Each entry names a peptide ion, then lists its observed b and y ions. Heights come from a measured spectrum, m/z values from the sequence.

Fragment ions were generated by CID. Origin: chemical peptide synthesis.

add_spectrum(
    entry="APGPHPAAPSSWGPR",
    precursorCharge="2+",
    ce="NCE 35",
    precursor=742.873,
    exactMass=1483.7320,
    ions=[(226.1186, 1, "b3+"), (272.1717, 3, "y2+"), (323.1714, 3, "b4+"), (329.1932, 7, "y3+"), (350.1823, 1, "b8++"), (393.6983, 3, "y7++"), (429.2169, 4, "y8++"), (442.2247, 35, "b10++"), (460.2303, 104, "b5+"), (464.7354, 1, "y9++"), (485.7407, 1, "b11++"), (513.2618, 52, "y10++"), (515.2725, 11, "y4+"), (557.2831, 8, "b6+"), (578.7803, 1, "b12++"), (581.7913, 169, "y11++"), (602.3045, 8, "y5+"), (607.2911, 1, "b13++"), (628.3202, 29, "b7+"), (630.3176, 173, "y12++"), (658.8284, 610, "y13++"), (689.3365, 7, "y6+"), (699.3573, 99, "b8+"), (707.3547, 196, "y14++"), (786.3893, 193, "y7+"), (796.4100, 2, "b9+"), (857.4265, 103, "y8+"), (883.4421, 3, "b10+"), (928.4636, 91, "y9+"), (970.4741, 6, "b11+"), (1025.5164, 1000, "y10+"), (1156.5535, 18, "b12+"), (1162.5752, 30, "y11+"), (1213.5748, 17, "b13+"), (1259.6279, 36, "y12+"), (1310.6277, 4, "b14+"), (1316.6494, 33, "y13+")]
)

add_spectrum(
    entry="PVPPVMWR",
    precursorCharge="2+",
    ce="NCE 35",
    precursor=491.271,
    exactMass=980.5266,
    ions=[(175.1190, 2, "y1+"), (197.1284, 57, "b2+"), (294.1812, 3, "b3+"), (296.1572, 1, "y4++"), (361.1983, 3, "y2+"), (391.2340, 5, "b4+"), (393.2100, 1000, "y6++"), (442.7442, 5, "y7++"), (591.3072, 6, "y4+"), (621.3429, 3, "b6+"), (688.3599, 11, "y5+"), (785.4127, 237, "y6+"), (807.4222, 3, "b7+"), (884.4811, 2, "y7+")]
)

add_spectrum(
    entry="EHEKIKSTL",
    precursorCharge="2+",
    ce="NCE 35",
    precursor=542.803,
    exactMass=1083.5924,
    ions=[(233.1496, 166, "y2+"), (267.1088, 132, "b2+"), (320.1816, 146, "y3+"), (345.2314, 50, "y6++"), (383.2163, 181, "b6++"), (396.1514, 196, "b3+"), (448.2766, 454, "y4+"), (477.2562, 477, "b8++"), (478.2822, 1000, "y8++"), (561.3607, 688, "y5+"), (637.3304, 138, "b5+"), (689.4556, 482, "y6+"), (765.4254, 162, "b6+"), (818.4982, 810, "y7+"), (852.4574, 65, "b7+")]
)

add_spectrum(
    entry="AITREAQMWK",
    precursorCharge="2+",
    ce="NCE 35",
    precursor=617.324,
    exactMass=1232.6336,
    ions=[(185.1284, 12, "b2+"), (286.1635, 11, "b5++"), (286.1761, 11, "b3+"), (332.1678, 7, "y5++"), (333.1921, 226, "y2+"), (385.7114, 26, "b7++"), (396.6891, 8, "y6++"), (442.2773, 75, "b4+"), (451.2317, 25, "b8++"), (464.2326, 159, "y3+"), (474.7396, 29, "y7++"), (525.2635, 97, "y8++"), (544.2713, 91, "b9++"), (571.3198, 132, "b5+"), (581.8055, 64, "y9++"), (592.2912, 56, "y4+"), (642.3569, 113, "b6+"), (663.3283, 76, "y5+"), (770.4155, 377, "b7+"), (792.3709, 56, "y6+"), (901.4560, 1000, "b8+"), (948.4720, 14, "y7+"), (1049.5197, 63, "y8+"), (1087.5353, 577, "b9+")]
)

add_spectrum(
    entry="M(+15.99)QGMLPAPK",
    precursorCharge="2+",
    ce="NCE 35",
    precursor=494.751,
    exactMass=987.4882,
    ions=[(147.1128, 56, "y1+"), (206.6314, 3, "y4++"), (244.1656, 214, "y2+"), (263.1734, 3, "y5++"), (276.1013, 252, "b2+"), (315.2027, 45, "y3+"), (328.6936, 24, "y6++"), (333.1227, 72, "b3+"), (357.2044, 83, "y7++"), (412.2554, 525, "y4+"), (421.2336, 38, "y8++"), (464.1632, 230, "b4+"), (525.3395, 168, "y5+"), (577.2473, 153, "b5+"), (656.3800, 111, "y6+"), (674.3000, 23, "b6+"), (713.4014, 1000, "y7+"), (745.3372, 150, "b7+"), (841.4600, 176, "y8+"), (842.3899, 97, "b8+")]
)

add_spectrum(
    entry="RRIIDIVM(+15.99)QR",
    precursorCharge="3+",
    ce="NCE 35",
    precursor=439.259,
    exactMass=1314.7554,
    ions=[(152.0924, 1, "y2++"), (157.1084, 15, "b2++"), (175.1190, 42, "y1+"), (213.6504, 16, "b3++"), (225.6101, 4, "y3++"), (270.1924, 17, "b4++"), (275.1443, 7, "y4++"), (303.1775, 21, "y2+"), (313.2095, 11, "b2+"), (327.7059, 1000, "b5++"), (331.6863, 49, "y5++"), (384.2480, 39, "b6++"), (389.1998, 22, "y6++"), (433.7822, 91, "b7++"), (445.7419, 5, "y7++"), (450.2129, 33, "y3+"), (502.2839, 14, "y8++"), (507.2999, 28, "b8++"), (539.3776, 47, "b4+"), (549.2814, 52, "y4+"), (571.3292, 43, "b9++"), (580.3344, 26, "y9++"), (654.4045, 7, "b5+"), (662.3654, 183, "y5+"), (767.4886, 2, "b6+"), (777.3923, 10, "y6+"), (866.5571, 1, "b7+"), (890.4764, 1, "y7+"), (1003.5605, 1, "y8+"), (1013.5925, 1, "b8+")]
)

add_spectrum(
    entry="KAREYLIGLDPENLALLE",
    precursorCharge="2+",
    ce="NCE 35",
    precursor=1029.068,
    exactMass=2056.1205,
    ions=[(356.2405, 4, "b3+"), (374.2286, 2, "y3+"), (445.2657, 5, "y4+"), (485.2831, 9, "b4+"), (558.3497, 7, "y5+"), (580.3271, 3, "b10++"), (648.3464, 22, "b5+"), (672.3926, 13, "y6+"), (693.3748, 8, "b12++"), (750.3963, 18, "b13++"), (761.4304, 77, "b6+"), (801.4352, 2, "y7+"), (806.9383, 39, "b14++"), (842.4568, 145, "b15++"), (874.5145, 210, "b7+"), (898.4880, 759, "y8+"), (898.9989, 759, "b16++"), (929.5015, 3, "y16++"), (931.5359, 35, "b8+"), (955.5410, 303, "b17++"), (965.0200, 23, "y17++"), (1013.5150, 11, "y9+"), (1044.6200, 171, "b9+"), (1126.5990, 5, "y10+"), (1159.6470, 1000, "b10+"), (1183.6205, 45, "y11+"), (1256.6997, 5, "b11+"), (1296.7046, 26, "y12+"), (1385.7423, 51, "b12+"), (1409.7886, 7, "y13+"), (1499.7853, 18, "b13+"), (1572.8519, 5, "y14+"), (1612.8694, 19, "b14+"), (1683.9065, 17, "b15+"), (1701.8945, 1, "y15+"), (1796.9905, 4, "b16+"), (1857.9956, 2, "y16+"), (1910.0746, 1, "b17+"), (1929.0327, 2, "y17+")]
)

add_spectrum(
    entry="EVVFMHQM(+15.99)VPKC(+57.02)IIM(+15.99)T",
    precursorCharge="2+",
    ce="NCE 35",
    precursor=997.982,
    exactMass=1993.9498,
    ions=[(328.1867, 7, "b3+"), (380.1850, 44, "y3+"), (475.2551, 19, "b4+"), (489.2616, 6, "y8++"), (493.2690, 12, "y4+"), (559.2621, 2, "b9++"), (606.2956, 17, "b5+"), (653.2997, 50, "y5+"), (695.3380, 125, "y11++"), (743.3545, 142, "b6+"), (751.8513, 46, "b12++"), (760.8582, 156, "y12++"), (781.3947, 30, "y6+"), (834.3925, 182, "y13++"), (864.9354, 147, "b14++"), (871.4131, 126, "b7+"), (878.4474, 716, "y7+"), (883.9266, 137, "y14++"), (977.5158, 91, "y8+"), (1018.4485, 126, "b8+"), (1117.5168, 1000, "b9+"), (1124.5513, 85, "y9+"), (1214.5697, 30, "b10+"), (1252.6099, 62, "y10+"), (1342.6647, 83, "b11+"), (1389.6687, 96, "y11+"), (1502.6953, 13, "b12+"), (1520.7092, 24, "y12+"), (1615.7793, 71, "b13+"), (1667.7776, 7, "y13+"), (1728.8634, 41, "b14+"), (1766.8461, 2, "y14+")]
)

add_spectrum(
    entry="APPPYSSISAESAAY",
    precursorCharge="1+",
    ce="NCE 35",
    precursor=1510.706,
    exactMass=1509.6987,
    ions=[(526.2660, 11, "b5+"), (540.2300, 3, "y5+"), (611.2672, 32, "y6+"), (613.2980, 15, "b6+"), (698.2991, 8, "y7+"), (700.3301, 14, "b7+"), (811.3832, 35, "y8+"), (813.4141, 102, "b8+"), (898.4153, 4, "y9+"), (900.4462, 107, "b9+"), (971.4833, 119, "b10+"), (985.4473, 7, "y10+"), (1100.5259, 311, "b11+"), (1148.5106, 5, "y11+"), (1187.5579, 154, "b12+"), (1245.5634, 21, "y12+"), (1258.5950, 437, "b13+"), (1329.6321, 673, "b14+"), (1342.6161, 1000, "y13+"), (1439.6689, 154, "y14+")]
)